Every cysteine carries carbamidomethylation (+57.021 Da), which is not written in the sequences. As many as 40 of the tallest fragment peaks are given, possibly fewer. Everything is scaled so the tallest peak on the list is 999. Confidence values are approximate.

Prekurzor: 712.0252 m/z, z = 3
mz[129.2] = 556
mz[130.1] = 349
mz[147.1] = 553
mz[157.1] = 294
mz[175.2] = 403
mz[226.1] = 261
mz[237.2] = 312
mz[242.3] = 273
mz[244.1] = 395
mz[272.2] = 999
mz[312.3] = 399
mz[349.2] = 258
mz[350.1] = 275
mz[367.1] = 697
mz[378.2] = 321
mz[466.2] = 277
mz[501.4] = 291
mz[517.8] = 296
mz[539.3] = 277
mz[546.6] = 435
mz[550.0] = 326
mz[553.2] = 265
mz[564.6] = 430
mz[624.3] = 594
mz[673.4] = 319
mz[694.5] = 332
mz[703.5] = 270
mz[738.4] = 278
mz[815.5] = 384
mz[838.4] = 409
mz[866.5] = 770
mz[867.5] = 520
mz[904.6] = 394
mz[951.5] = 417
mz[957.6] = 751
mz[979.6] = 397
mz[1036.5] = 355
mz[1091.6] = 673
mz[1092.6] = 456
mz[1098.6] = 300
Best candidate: RPWLANQIGPDAM[Oxidation]ELNHR
Conf.: 0.98
Competing matches: none close
Chemical formula: C92H144N30O27S
Monoisotopic mass: 2133.0538 Da
Backbone bonds with an ion: 11 of 17
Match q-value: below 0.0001
From protein: Glycolate oxidase FAD-linked subunit (MSMEI_4909, I7FRG0)
Neutral mass: 2133.054 Da
Annotated peaks: 866.5: b7; 367.1: y9^3; 624.3: b5; 129.2: a1; 867.5: b7 13C; 175.2: y1; 312.3: y2; 979.6: b8; 815.5: y6; 1036.5: b9; 550.0: y9^2; 1098.6: y9; 501.4: y8^2; 738.4: b6; 539.3: y4; 553.2: b4; 226.1: a2

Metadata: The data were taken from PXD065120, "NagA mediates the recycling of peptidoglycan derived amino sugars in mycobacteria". Biological source: Mycolicibacterium smegmatis. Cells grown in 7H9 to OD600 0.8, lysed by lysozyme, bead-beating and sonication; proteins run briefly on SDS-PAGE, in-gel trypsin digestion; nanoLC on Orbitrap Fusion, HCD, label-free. The sample: material: whole cells; medium: Middlebrook 7H9; time: mid-exponential phase (OD600 0.8); genotype: nagA deletion mutant. Protein cleavage by trypsin. Data acquired on Orbitrap Fusion. MS2 resolution: low (0.5 m/z tolerance).